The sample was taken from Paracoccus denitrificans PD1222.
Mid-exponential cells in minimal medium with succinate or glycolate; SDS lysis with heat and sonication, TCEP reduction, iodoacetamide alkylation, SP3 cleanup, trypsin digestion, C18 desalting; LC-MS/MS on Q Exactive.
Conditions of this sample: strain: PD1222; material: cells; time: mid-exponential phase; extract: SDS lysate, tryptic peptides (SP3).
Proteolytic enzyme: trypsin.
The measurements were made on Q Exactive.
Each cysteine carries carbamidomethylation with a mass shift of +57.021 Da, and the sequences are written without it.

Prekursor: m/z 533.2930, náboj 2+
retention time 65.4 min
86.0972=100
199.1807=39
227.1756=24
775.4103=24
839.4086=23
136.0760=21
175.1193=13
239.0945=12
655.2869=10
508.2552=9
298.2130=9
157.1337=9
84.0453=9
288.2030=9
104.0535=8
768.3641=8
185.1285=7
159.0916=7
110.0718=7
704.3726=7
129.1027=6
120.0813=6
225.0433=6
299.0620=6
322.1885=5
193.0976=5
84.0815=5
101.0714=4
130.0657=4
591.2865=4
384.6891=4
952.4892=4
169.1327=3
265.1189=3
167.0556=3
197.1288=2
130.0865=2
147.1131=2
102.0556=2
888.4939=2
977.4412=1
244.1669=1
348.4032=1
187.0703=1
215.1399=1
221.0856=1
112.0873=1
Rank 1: ILALM[Oxidation]GEFR (almost certain)
PTMs: oxidation on M5 | Chemical formula: C48H80N12O13S | Theoretical neutral mass: 1064.5689 Da | Taxon: Paracoccus denitrificans | Order taken from the database: G6-E7
Peak identities: 86.0972 -> imm. L/I, 199.1807 -> a2, 227.1756 -> b2, 775.4103 -> y7-CH4SO, 839.4086 -> y7, 175.1193 -> y1, 655.2869 -> y5, 508.2552 -> y4, 298.2130 -> b3, 157.1337 -> internal LA-CO, 84.0453 -> imm. E-H2O, 104.0535 -> imm. M, 768.3641 -> y6, 185.1285 -> internal LA, 704.3726 -> y6-CH4SO, 120.0813 -> imm. F, 322.1885 -> y2, 591.2865 -> y5-CH4SO, 384.6891 -> y6++, 952.4892 -> y8, 102.0556 -> imm. E, 888.4939 -> y8-CH4SO, 187.0703 -> internal GE, 112.0873 -> imm. R-NH3